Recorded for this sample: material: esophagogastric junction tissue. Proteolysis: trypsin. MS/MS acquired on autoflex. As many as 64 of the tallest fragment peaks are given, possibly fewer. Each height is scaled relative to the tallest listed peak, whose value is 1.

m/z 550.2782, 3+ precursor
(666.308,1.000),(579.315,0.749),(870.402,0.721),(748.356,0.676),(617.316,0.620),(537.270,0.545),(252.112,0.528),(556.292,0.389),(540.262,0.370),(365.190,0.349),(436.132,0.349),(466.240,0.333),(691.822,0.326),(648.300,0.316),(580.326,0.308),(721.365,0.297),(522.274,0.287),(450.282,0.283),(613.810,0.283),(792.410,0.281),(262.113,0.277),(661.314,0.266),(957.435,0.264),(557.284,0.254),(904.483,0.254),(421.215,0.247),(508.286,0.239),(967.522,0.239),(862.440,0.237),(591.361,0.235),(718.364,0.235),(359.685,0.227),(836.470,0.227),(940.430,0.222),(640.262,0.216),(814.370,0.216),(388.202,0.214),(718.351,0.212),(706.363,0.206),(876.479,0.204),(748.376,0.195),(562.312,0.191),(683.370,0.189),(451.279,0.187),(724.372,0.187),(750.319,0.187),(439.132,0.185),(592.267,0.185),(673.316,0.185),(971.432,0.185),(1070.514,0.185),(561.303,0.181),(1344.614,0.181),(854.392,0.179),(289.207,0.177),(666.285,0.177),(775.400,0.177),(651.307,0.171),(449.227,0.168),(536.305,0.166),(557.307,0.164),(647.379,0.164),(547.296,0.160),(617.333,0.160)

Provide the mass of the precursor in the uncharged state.
With 1.00728 as the proton mass, (m/z − 1.00728) × 3 = 1647.813 Da.

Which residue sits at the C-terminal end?
The residue is lysine (K).

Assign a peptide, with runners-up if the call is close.
TLNHLISGFENFEK [0.99]

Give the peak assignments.
internal-LNH	365.190
b4	466.240
y4	537.270
b5	579.315
b11^2	613.810
y5-18	648.300
y5	666.308
b8	836.470
y7	870.402
y8	957.435
y9	1070.514

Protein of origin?
Endoribonuclease Dicer (DICER1, Q9UPY3), residues 1658 to 1671.

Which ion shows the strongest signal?
The annotation at m/z 666.308 is y5, which stands for the last 5 residues (ENFEK), charge 1+.

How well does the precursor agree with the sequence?
Compared with the calculated m/z (550.2825), the error amounts to -7.8 ppm.